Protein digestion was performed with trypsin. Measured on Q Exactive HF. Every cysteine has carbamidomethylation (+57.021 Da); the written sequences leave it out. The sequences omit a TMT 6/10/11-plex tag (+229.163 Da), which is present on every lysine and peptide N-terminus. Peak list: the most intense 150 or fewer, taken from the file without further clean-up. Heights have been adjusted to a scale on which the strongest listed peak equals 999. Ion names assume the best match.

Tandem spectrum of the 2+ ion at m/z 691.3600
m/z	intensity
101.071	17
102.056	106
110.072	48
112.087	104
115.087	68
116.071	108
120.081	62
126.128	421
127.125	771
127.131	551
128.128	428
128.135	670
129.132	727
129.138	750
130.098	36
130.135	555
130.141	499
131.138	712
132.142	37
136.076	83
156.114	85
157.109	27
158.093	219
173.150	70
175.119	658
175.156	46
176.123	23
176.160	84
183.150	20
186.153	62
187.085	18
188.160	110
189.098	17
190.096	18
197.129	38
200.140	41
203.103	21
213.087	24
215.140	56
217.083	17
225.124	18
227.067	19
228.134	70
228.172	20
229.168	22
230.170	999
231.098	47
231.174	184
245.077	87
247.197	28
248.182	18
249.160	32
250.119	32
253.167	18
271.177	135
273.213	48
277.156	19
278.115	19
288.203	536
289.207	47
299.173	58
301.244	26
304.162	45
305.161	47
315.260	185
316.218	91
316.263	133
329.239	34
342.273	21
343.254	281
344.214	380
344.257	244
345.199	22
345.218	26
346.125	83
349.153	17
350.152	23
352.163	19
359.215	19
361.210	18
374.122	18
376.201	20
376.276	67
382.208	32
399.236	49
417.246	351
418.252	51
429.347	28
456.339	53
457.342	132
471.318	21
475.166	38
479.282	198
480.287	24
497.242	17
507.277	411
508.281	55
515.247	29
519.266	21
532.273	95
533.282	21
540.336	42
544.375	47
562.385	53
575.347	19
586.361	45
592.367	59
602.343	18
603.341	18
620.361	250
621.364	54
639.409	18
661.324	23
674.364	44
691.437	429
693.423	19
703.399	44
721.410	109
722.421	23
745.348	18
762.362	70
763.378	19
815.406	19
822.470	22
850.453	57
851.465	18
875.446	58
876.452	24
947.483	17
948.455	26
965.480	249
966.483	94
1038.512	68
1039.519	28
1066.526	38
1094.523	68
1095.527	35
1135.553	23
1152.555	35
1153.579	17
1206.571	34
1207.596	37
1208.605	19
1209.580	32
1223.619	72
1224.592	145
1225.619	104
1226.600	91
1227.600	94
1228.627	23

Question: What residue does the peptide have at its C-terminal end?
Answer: Arginine (R).

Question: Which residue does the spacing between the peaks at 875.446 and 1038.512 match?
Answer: The distance between the peaks is 163.066, which fits the residue mass of tyrosine (Y), 163.063.

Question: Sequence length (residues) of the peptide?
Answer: A total of 9 residues.

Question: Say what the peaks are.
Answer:
- 175.119: y1+
- 288.203: y2+
- 417.246: y3+
- 532.273: y4+
- 762.362: y6+
- 875.446: y7+
- 1038.512: y8+
- 344.214: b1+
- 507.277: b2+
- 620.361: b3+
- 721.410: b4+
- 850.453: b5+
- 965.480: b6+
- 1094.523: b7+
- 1207.596: b8+
- 157.109: y1-H2O+
- 158.093: y1-NH3+
- 271.177: y2-NH3+
- 399.236: y3-H2O+
- 515.247: y4-NH3+
- 703.399: b4-H2O+
- 948.455: b6-NH3+
- 316.218: a1+
- 479.282: a2+
- 592.367: a3+
- 1066.526: a7+
- 197.129: internal IT-H2O
- 203.103: internal TE-CO
- 213.087: internal TE-H2O
- 215.140: internal IT
- 217.083: internal ED-CO
- 227.067: internal ED-H2O
- 231.098: internal TE
- 245.077: internal ED
- 249.160: internal YI-CO
- 277.156: internal YI
- 346.125: internal TED
- 374.122: internal EDE
- 475.166: internal TEDE
- 102.056: Imm-E
- 112.087: Imm-R-NH3
- 136.076: Imm-Y
- 230.170: whole tag
- 126.128: reporter
- 127.125: reporter
- 127.131: reporter
- 128.128: reporter
- 128.135: reporter
- 129.132: reporter
- 129.138: reporter
- 130.135: reporter
- 130.141: reporter
- 131.138: reporter
- 132.142: reporter 13C
- 176.123: y1+ 13C
- 231.174: whole tag 13C
- 289.207: y2+ 13C
- 345.218: b1+ 13C
- 418.252: y3+ 13C
- 480.287: a2+ 13C
- 508.281: b2+ 13C
- 621.364: b3+ 13C
- 876.452: y7+ 13C
- 966.483: b6+ 13C
- 1039.519: y8+ 13C
- 1095.527: b7+ 13C
- 1208.605: b8+ 13C

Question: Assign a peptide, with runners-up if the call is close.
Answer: NYITEDELR
P(correct): 90%

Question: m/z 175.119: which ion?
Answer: The peak at m/z 175.119 comes from y1+, that is, the last residue (R), charge 1+.